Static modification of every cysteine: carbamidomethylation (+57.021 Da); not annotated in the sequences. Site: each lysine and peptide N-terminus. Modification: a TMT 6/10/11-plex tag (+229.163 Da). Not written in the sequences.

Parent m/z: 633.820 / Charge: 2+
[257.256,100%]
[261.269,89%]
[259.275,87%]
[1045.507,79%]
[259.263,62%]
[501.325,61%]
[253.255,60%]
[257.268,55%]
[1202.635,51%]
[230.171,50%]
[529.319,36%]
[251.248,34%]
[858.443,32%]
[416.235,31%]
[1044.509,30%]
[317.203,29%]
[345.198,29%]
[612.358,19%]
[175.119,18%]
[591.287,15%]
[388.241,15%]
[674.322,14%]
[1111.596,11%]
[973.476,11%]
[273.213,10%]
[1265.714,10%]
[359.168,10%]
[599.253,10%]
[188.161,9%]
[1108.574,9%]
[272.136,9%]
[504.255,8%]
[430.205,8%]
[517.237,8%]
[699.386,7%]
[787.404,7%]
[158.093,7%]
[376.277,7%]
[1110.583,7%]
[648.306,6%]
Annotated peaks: 175.12 y1, 504.26 y4, 591.29 y5, 345.20 b1, 416.24 b2, 529.32 b3, 158.09 y1-NH3, 272.14 y2-NH3, 359.17 y3-NH3, 674.32 y6-CH4SO, 787.40 y7-CH4SO, 858.44 y8-CH4SO, 612.36 b4-CH4SO, 699.39 b5-CH4SO, 317.20 a1, 388.24 a2, 501.33 a3, 230.17 whole tag
Proposed sequence: DAIM[Oxidation]SQSNR (0.99)
Modifications: oxidation on M4
Formula: C47[13C]4H88N15[15N]O19S
Explained intensity: 34%
Organism: Mytilus galloprovincialis
Precursor neutral mass: 1265.625 Da

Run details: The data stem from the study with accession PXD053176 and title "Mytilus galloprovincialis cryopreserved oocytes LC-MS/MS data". Sample: Mytilus galloprovincialis. Sample details: material: oocytes; multiplexed conditions: seawater control, DMSO 1.5 M, ethylene glycol 1.5 M, each cryoprotectant with flash freezing or monitored slow freezing; fraction: 3. The protease used was trypsin. Mass spectrometer: LTQ Orbitrap Elite.